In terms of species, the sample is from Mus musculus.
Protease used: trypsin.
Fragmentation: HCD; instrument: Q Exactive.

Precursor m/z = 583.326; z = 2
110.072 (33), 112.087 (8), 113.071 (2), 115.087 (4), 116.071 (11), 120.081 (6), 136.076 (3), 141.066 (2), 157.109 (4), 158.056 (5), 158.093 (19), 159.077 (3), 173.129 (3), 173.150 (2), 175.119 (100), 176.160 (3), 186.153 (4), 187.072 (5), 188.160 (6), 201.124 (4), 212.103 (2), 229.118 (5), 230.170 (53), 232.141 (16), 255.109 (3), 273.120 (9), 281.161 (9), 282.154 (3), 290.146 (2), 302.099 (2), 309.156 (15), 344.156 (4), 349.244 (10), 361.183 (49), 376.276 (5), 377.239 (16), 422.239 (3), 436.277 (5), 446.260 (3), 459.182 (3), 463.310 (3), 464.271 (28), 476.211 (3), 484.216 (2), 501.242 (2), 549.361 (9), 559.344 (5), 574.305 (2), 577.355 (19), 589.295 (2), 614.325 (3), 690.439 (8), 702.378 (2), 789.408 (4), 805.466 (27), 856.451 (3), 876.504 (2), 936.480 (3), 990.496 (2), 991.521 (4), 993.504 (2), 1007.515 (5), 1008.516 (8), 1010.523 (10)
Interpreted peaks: 112.087 (immonium R-NH3) | 120.081 (immonium F) | 157.109 (y1-H2O) | 158.093 (y1-NH3) | 159.077 (internal DA-CO) | 173.129 (internal SI-CO) | 175.119 (y1) | 187.072 (internal DA) | 201.124 (internal SI) | 229.118 (internal LD) | 230.170 (whole tag) | 273.120 (y2-NH3) | 290.146 (y2) | 302.099 (internal DAD) | 344.156 (y3-NH3) | 349.244 (a1) | 361.183 (y3) | 377.239 (b1) | 436.277 (a2) | 446.260 (b2-H2O) | 459.182 (y4-NH3) | 464.271 (b2) | 476.211 (y4) | 549.361 (a3) | 559.344 (b3-H2O) | 577.355 (b3) | 589.295 (y5) | 690.439 (b4) | 702.378 (y6) | 789.408 (y7) | 805.466 (b5) | 876.504 (b6)
Match: [+229.1629]-FSILDADR (confident)
Modifications: a TMT 6/10/11-plex tag on the N-terminus; Monoisotopic mass: 1164.6342 Da; Explained intensity: 70%; Bond coverage: 7 of 7; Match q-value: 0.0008; Species: Mus musculus; Observed mass: 1164.637 Da; Residues whose order the peaks leave open: none